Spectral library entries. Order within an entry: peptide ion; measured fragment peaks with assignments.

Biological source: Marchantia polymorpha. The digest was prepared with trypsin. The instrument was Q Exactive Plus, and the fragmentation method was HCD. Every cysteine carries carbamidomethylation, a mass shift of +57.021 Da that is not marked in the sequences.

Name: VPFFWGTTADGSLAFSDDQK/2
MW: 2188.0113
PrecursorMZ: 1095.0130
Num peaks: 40
120.080 58 imm(F)
129.101 22 y1-H2O
169.133 39 a2
197.127 64 b2
217.133 23 int(PF-CO)
229.117 23
245.127 55 int(PF)
258.142 39 y2-NH3
275.169 44 y2
344.194 59 b3
390.196 21 y3
392.195 79 int(PFF)
463.269 51 a4
491.262 57 b4
505.223 23 y4
550.278 21
578.274 27 int(PFFW)
592.252 63 y5
649.343 35 a5
677.341 27 b5
739.316 60 y6
810.357 52 y7
930.941 24
931.453 80
1045.461 28 y19++
1067.491 62 y10
1086.497 22 precursor-NH3++
1182.528 48 y11
1253.566 42 y12
1262.578 21
1354.613 39 y13
1363.614 34
1387.597 26
1458.631 24
1462.677 21
1463.685 21
1512.674 100 y15
1698.762 50 y16
1699.723 36
1861.842 23
Reliability: confident